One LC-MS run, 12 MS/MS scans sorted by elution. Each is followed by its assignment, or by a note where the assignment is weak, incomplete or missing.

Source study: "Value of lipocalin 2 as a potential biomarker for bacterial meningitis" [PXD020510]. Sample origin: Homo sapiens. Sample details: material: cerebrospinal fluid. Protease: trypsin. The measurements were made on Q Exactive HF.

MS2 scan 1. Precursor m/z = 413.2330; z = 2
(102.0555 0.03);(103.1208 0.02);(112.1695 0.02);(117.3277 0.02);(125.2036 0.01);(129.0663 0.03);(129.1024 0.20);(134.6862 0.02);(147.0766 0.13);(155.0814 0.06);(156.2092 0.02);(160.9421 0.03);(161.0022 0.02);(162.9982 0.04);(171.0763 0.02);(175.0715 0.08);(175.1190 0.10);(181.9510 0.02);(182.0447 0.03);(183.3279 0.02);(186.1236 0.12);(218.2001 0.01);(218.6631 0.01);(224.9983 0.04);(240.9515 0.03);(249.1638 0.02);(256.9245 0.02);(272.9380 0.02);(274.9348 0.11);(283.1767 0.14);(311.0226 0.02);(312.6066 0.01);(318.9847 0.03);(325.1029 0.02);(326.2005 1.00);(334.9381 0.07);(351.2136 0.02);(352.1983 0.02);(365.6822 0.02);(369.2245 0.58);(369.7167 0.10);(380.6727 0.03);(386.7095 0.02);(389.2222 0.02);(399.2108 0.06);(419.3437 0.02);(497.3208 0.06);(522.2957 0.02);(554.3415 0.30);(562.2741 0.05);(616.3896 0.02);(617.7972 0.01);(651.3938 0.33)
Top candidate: SSPGKPPR
Assignment confidence: secure
Could also be: none
Peak annotations:
a2: 147.08
int(PG): 155.08
b2: 175.07
y1: 175.12
int(GK): 186.12
y4^2: 249.16
int(PGK): 283.18
y6^2: 326.20
y3-H2O: 351.21
y3-NH3: 352.20
y3: 369.22
y7^2: 369.72
y4: 497.32
y5: 554.34
y6: 651.39

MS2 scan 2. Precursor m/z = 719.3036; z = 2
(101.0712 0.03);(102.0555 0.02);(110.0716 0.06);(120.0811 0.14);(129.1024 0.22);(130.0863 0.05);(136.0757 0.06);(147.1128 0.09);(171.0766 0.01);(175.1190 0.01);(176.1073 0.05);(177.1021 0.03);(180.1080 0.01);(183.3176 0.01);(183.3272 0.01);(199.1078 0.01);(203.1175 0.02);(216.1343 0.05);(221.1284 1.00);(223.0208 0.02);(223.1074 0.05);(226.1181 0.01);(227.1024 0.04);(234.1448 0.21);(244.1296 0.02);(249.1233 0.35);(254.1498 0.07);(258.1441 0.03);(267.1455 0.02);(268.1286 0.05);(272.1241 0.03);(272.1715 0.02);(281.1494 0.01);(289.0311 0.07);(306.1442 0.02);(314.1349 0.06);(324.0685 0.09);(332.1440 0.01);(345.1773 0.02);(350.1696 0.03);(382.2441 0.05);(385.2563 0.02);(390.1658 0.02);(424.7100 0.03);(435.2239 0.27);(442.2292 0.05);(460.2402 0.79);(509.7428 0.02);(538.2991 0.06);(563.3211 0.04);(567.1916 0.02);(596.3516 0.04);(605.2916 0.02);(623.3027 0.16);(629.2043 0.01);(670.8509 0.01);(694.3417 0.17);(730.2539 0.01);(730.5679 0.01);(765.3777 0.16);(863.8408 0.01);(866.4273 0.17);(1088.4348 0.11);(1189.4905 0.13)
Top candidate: TFTC[+119.0041]TAAYPESK
Assignment confidence: uncertain
Could also be: none
Peak annotations:
imm. E: 102.06
imm. F: 120.08
y1-H2O: 129.10
y1-NH3: 130.09
imm. Y: 136.08
y1: 147.11
int(PE-CO): 199.11
y2-H2O: 216.13
a2: 221.13
int(TAA-H2O): 226.12
int(PE): 227.10
y2: 234.14
int(TAA): 244.13
b2: 249.12
int(AAY): 306.14
int(PES): 314.13
int(TC[+119.0041]): 324.07
y3-H2O: 345.18
b3: 350.17
int(YPE): 390.17
y8-H2O^2: 424.71
y4-H2O: 442.23
y4: 460.24
y5-H2O: 605.29
y5: 623.30
y6: 694.34
y7: 765.38
y8: 866.43
y9: 1088.43
y10: 1189.49

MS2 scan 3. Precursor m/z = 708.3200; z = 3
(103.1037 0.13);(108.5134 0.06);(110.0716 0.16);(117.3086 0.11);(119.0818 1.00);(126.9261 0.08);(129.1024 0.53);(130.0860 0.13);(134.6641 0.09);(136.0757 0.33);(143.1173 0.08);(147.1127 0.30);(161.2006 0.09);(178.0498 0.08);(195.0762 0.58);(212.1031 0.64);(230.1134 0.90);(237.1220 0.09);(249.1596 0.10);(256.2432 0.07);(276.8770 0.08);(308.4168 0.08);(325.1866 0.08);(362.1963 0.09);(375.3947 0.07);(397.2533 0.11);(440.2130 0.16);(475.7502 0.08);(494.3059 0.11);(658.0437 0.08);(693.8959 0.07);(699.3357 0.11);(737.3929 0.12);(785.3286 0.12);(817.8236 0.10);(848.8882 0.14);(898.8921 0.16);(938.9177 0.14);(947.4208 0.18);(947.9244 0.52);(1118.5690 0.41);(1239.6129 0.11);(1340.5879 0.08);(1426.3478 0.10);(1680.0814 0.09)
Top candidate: TQPNLDNC[+119.0041]PFHDQPHLK
Assignment confidence: uncertain
Could also be: none
Peak annotations:
imm. H: 110.07
y1-H2O: 129.10
y1-NH3: 130.09
y1: 147.11
b2-H2O: 212.10
b2: 230.11
int(PNL): 325.19
y3: 397.25
int(PNLD): 440.21
y4: 494.31
y6: 737.39
y12^2: 785.33
y14^2: 898.89
y15-NH3^2: 938.92
y15^2: 947.42
y9: 1118.57
y10: 1340.59

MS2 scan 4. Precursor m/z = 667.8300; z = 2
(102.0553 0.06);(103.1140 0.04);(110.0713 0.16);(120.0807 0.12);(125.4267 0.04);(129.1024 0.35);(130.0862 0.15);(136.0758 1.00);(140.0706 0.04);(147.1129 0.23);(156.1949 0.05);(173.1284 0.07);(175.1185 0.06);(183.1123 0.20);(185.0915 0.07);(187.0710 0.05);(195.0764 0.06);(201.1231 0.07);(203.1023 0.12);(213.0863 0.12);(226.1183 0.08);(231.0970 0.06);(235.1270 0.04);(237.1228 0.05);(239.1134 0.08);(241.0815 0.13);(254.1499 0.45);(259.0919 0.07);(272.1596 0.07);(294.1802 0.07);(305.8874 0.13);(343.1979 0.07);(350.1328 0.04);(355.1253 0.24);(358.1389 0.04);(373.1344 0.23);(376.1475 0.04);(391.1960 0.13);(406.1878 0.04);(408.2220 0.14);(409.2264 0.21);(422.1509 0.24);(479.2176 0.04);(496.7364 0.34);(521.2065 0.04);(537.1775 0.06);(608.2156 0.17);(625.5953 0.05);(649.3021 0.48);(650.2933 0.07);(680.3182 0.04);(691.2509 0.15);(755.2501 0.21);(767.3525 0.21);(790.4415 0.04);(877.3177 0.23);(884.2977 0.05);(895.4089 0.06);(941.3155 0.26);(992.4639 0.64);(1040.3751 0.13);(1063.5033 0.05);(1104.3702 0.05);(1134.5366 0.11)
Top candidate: VTAAPQSVC[+119.0041]ALR
Assignment confidence: outside chance
Could also be: none
Peak annotations:
a2: 173.13
y1: 175.12
b2-H2O: 183.11
b2: 201.12
b3-H2O: 254.15
b3: 272.16
b4: 343.20
y8^2: 496.74
int(QSVC[+119.0041]): 537.18
y5: 680.32
y6: 767.35
y7: 895.41
y8: 992.46
y9: 1063.50
y10: 1134.54

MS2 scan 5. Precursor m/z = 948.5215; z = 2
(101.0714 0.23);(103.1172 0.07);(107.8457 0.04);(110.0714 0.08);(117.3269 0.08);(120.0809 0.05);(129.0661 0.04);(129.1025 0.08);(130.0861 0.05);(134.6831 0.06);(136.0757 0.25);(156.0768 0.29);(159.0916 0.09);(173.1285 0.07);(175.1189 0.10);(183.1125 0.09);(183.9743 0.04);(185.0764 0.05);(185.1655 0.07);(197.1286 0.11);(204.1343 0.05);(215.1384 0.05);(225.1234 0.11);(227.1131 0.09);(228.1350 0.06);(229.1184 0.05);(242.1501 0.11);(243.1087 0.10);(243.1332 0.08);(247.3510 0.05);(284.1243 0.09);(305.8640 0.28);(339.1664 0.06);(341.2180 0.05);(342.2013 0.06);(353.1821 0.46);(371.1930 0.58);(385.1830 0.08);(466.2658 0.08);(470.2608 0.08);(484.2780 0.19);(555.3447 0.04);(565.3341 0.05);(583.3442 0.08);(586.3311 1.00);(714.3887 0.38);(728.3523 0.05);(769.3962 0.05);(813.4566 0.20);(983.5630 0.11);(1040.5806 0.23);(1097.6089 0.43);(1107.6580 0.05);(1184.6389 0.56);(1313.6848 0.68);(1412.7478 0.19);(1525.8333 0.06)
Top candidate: EVKLLESGGGLVQPGGS[+27.9949]LK
Assignment confidence: favoured
Could also be: none
Peak annotations:
imm. Q: 101.07
y1-H2O: 129.10
y1-NH3: 130.09
int(VQ): 228.14
b2: 229.12
y6: 586.33
y7: 714.39
y8: 813.46
y10: 983.56
y11: 1040.58
y12: 1097.61
y13: 1184.64
y14: 1313.68

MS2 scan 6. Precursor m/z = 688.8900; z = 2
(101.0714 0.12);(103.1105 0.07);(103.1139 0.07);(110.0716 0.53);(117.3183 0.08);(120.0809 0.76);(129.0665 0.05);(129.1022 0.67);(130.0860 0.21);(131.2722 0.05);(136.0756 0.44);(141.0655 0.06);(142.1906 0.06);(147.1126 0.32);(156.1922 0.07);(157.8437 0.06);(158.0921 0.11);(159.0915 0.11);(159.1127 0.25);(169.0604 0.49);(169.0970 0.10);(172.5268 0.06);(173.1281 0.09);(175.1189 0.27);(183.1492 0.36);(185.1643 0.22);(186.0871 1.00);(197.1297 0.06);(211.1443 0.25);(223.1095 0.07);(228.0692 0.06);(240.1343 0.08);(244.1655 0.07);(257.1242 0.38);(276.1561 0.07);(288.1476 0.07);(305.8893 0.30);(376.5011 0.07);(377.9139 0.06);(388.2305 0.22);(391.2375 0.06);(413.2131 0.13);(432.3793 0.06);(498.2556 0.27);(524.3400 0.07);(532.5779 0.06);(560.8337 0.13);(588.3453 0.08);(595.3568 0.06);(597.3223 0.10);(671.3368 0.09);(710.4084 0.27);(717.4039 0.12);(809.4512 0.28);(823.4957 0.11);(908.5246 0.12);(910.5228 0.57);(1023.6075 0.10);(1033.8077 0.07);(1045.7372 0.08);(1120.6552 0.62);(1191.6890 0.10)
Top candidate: GQAPLSLLVSYTK
Assignment confidence: secure
Could also be: none
Peak annotations:
imm. Q: 101.07
y1-H2O: 129.10
y1-NH3: 130.09
imm. Y: 136.08
y1: 147.11
a2: 158.09
b2-NH3: 169.06
int(AP): 169.10
int(PL-CO): 183.15
b2: 186.09
int(PL): 211.14
b3: 257.12
y4: 498.26
int(PLSLL): 524.34
y10^2: 560.83
y5: 597.32
y6: 710.41
y7: 823.50
y8: 910.52
y9: 1023.61
y10: 1120.66
y11: 1191.69

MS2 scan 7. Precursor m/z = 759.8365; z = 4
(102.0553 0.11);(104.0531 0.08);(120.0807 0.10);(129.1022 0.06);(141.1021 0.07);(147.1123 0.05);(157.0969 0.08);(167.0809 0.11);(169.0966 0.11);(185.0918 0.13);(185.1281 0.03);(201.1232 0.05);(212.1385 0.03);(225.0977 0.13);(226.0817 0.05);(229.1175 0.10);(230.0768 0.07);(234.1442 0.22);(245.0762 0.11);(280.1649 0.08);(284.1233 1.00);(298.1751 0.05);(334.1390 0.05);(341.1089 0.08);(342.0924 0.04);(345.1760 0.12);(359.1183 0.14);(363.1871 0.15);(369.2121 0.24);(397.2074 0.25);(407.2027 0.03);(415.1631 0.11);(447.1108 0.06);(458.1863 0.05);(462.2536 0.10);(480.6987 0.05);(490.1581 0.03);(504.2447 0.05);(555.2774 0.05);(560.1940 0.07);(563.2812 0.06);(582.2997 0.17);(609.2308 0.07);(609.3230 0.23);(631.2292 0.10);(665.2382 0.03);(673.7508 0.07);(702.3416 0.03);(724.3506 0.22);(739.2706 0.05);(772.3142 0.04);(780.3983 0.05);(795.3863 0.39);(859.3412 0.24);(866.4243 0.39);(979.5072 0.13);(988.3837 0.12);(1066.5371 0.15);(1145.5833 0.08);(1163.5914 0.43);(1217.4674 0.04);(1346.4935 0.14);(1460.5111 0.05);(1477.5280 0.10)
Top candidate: SHC[+119.0041]IAEVENDEMPADLPSLAADFVESK
Assignment confidence: uncertain
Could also be: none
Peak annotations:
imm. E: 102.06
imm. M: 104.05
imm. F: 120.08
y1-H2O: 129.10
int(PA-CO): 141.10
y1: 147.11
int(PS-CO): 157.10
int(PS-H2O): 167.08
int(PA): 169.10
int(PS): 185.09
int(IA): 185.13
int(SL): 201.12
b2: 225.10
int(EV): 229.12
int(ND): 230.08
y2: 234.14
int(DE): 245.08
int(LPS-H2O): 280.16
int(PAD): 284.12
int(LPS): 298.18
int(ADF): 334.14
int(END-H2O): 341.11
y3-H2O: 345.18
int(END): 359.12
y3: 363.19
int(PSLA): 369.21
int(PADL): 397.21
int(MPAD): 415.16
b3: 447.11
int(VEND): 458.19
y4: 462.25
int(NDEM): 490.16
int(PSLAAD): 555.28
b4: 560.19
y11^2: 582.30
b10^2: 609.23
y5: 609.32
b5: 631.23
b11-NH3^2: 665.24
b11^2: 673.75
y6: 724.35
b12^2: 739.27
y15^2: 780.40
y7: 795.39
b7: 859.34
y8: 866.42
y9: 979.51
b8: 988.38
y10: 1066.54
y11-H2O: 1145.58
y11: 1163.59
b11: 1346.49
b12-NH3: 1460.51
b12: 1477.53

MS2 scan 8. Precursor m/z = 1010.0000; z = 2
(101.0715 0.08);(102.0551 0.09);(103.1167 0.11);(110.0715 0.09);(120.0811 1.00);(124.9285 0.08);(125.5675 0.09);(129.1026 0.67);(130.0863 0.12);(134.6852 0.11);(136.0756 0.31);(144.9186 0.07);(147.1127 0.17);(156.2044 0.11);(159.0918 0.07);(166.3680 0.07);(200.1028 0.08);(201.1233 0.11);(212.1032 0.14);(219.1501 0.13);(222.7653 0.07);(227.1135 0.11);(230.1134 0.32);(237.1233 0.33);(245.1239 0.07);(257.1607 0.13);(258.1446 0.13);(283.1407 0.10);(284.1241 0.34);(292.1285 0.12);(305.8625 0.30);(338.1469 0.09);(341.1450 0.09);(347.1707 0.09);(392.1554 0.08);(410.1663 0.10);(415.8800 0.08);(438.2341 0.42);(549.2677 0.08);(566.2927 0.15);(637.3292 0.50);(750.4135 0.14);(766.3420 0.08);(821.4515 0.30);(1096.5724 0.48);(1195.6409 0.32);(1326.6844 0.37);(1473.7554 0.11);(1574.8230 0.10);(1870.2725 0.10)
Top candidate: GSTQATFMVFQALAQYQK
Assignment confidence: secure
Could also be: none
Peak annotations:
imm. Q: 101.07
imm. F: 120.08
y1-H2O: 129.10
y1-NH3: 130.09
imm. Y: 136.08
y1: 147.11
int(QA): 200.10
int(TQ-H2O): 212.10
int(TQ): 230.11
y2-H2O: 257.16
y2-NH3: 258.14
int(QY): 292.13
int(FQA): 347.17
y3: 438.23
y4-NH3: 549.27
y4: 566.29
y5: 637.33
y6: 750.41
y7: 821.45
y9: 1096.57
y10: 1195.64
y11: 1326.68
y12: 1473.76

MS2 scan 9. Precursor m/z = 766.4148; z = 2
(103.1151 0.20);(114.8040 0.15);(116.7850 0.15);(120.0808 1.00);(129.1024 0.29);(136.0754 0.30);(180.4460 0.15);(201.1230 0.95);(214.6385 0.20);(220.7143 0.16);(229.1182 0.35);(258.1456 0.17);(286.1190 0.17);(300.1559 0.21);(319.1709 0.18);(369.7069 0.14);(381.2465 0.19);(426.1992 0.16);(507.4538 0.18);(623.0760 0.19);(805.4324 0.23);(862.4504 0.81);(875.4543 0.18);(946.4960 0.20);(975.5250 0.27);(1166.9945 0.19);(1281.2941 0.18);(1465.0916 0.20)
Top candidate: DIASGLIGPLIIC[+119.0041]K
Assignment confidence: outside chance
Could also be: none
Peak annotations:
y1-H2O: 129.10
a2: 201.12
b2: 229.12
int(SGL): 258.15
b3: 300.16
int(LIGP): 381.25
b5-H2O: 426.20
y6: 805.43
y7: 862.45
y8: 975.53

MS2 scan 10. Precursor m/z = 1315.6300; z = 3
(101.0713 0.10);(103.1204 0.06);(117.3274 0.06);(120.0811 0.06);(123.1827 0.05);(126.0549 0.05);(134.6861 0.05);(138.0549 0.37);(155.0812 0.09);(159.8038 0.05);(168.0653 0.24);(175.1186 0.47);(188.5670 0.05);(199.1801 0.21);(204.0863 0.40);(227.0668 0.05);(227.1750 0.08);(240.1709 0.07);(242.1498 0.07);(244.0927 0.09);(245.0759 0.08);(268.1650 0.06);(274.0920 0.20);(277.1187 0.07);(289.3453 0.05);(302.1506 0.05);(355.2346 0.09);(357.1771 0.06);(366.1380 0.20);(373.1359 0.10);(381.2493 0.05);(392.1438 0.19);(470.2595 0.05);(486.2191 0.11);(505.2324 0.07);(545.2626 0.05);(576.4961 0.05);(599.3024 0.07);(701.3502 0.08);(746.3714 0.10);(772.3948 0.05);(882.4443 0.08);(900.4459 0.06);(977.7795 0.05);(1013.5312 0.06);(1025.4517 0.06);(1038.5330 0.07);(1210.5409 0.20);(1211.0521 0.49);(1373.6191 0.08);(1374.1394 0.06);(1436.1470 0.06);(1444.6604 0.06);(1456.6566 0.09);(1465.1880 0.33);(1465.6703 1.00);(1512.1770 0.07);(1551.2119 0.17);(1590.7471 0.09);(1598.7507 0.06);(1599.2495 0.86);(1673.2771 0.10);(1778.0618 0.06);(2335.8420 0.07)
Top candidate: LLQDEFPGIPSPLDAAVECHRGECQAEGVLFFQGDR as its M+1 isotope
Assignment confidence: probable
Could also be: none
Peak annotations:
imm. Q: 101.07
imm. F: 120.08
y1: 175.12
a2: 199.18
b2: 227.18
int(AAV): 242.15
int(PGI): 268.17
int(FPG): 302.15
b3: 355.23
int(LQD): 357.18
int(QDE): 373.14
int(DEF): 392.14
b4: 470.26
int(LQDE): 486.22
b5: 599.30
b6: 746.37
y7: 882.44
b8: 900.45
b9: 1013.53
y9: 1038.53
y25^2: 1374.14
b27-H2O^2: 1444.66
y30-H2O^2: 1590.75
y31^2: 1673.28

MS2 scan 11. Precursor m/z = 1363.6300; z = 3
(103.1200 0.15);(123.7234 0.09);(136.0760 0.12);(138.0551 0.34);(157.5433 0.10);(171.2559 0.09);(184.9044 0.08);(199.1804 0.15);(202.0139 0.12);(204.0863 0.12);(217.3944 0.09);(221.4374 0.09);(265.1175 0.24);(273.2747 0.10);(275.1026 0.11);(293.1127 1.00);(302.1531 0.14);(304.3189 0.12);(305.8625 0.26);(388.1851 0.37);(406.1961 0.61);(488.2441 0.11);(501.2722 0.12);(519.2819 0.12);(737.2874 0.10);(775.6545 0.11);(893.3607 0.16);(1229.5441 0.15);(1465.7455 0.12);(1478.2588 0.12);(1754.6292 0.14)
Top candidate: EYLIMGLDGATYDLEGHPQYLLDSNSWIEEM[+15.9949]PSER as its M+1 isotope
Assignment confidence: uncertain
Could also be: none
Peak annotations:
imm. Y: 136.08
a2: 265.12
b2-H2O: 275.10
b2: 293.11
int(IMG): 302.15
b3-H2O: 388.19
b3: 406.20
y4: 488.24
b4-H2O: 501.27
b4: 519.28
y7: 893.36

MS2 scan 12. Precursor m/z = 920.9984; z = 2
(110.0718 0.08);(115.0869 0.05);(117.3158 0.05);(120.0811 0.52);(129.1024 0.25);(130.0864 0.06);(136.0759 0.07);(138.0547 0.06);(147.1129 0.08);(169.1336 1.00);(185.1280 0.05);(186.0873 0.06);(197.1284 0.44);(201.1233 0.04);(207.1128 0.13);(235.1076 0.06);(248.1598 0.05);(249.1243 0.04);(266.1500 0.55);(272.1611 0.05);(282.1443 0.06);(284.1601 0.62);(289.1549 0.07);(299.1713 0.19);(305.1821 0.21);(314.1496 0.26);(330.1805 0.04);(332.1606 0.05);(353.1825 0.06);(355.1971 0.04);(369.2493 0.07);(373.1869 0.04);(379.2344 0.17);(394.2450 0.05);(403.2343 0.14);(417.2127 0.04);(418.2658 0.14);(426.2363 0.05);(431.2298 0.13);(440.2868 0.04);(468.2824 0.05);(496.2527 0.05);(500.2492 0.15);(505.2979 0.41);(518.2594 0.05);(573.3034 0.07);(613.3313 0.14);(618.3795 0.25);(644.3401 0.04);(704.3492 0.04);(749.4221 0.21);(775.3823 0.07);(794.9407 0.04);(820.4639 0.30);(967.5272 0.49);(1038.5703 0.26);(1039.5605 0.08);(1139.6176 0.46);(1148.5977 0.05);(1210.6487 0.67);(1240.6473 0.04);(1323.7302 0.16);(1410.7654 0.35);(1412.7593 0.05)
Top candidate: FSPVSIATAFAMLSLGTK
Assignment confidence: secure
Could also be: none
Peak annotations:
imm. F: 120.08
y1-H2O: 129.10
y1-NH3: 130.09
y1: 147.11
int(PV-CO): 169.13
int(IA): 185.13
int(PV): 197.13
int(SI): 201.12
a2: 207.11
b2: 235.11
y2: 248.16
int(SPV-H2O): 266.15
int(SIA): 272.16
int(SPV): 284.16
y3: 305.18
b3-H2O: 314.15
b3: 332.16
a4: 403.23
y4: 418.27
b4: 431.23
int(PVSIA): 468.28
b5-H2O: 500.25
y5: 505.30
b5: 518.26
b6-H2O: 613.33
y6: 618.38
y7: 749.42
y16-H2O^2: 794.94
y8: 820.46
y9: 967.53
y10: 1038.57
y11: 1139.62
y12: 1210.65
y13: 1323.73
y14: 1410.77